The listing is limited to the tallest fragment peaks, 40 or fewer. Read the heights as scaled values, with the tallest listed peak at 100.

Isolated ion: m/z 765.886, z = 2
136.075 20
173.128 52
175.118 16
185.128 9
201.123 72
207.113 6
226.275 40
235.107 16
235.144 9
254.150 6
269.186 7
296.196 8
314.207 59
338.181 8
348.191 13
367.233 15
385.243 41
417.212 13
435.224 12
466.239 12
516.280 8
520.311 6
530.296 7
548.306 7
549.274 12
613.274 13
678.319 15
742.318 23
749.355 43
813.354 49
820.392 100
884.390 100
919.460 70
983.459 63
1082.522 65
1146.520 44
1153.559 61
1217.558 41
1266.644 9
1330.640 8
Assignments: 884.390 = y8, 820.392 = y8-64, 201.123 = b2, 919.460 = y9-64, 1082.522 = y10-64, 983.459 = y9, 1153.559 = y11-64, 314.207 = b3, 173.128 = a2, 813.354 = y7, 1146.520 = y10, 749.355 = y7-64, 1217.558 = y11, 385.243 = b4, 742.318 = y6, 136.075 = immonium Y, 175.118 = y1, 235.107 = int AY, 678.319 = y6-64, 367.233 = b4-18, 348.191 = int IAY, 613.274 = y5, 466.239 = y4, 549.274 = y5-64, 1266.644 = y12-64, 185.128 = int IA, 1330.640 = y12, 296.196 = b3-18, 338.181 = y2, 548.306 = b5, 530.296 = b5-18, 207.113 = int AY-28, 520.311 = a5
Suggested sequence: SLIAYVAAEM[Oxidation]GAYR (very high, 99%)
Modifications: oxidation on M10
Chemical formula: C68H107N17O21S
Calculated monoisotopic mass: 1529.7548 Da
Backbone bonds with an ion: 11 of 13
From protein: isoleucine--tRNA ligase (CHLRE_16g651750v5, A8J9F3)
Location: 726-739
Taxon: Chlamydomonas reinhardtii
Observed mass: 1529.757 Da
Residues whose order the peaks leave open: S1-L2, G11-A12

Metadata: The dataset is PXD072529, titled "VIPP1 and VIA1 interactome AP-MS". Species in the dataset: Synechocystis sp. PCC 6803 and Chlamydomonas reinhardtii. Experimental condition: extract: co-immunoprecipitation eluate, in-gel trypsin digest. Protease used: trypsin. Fragmentation mode: HCD.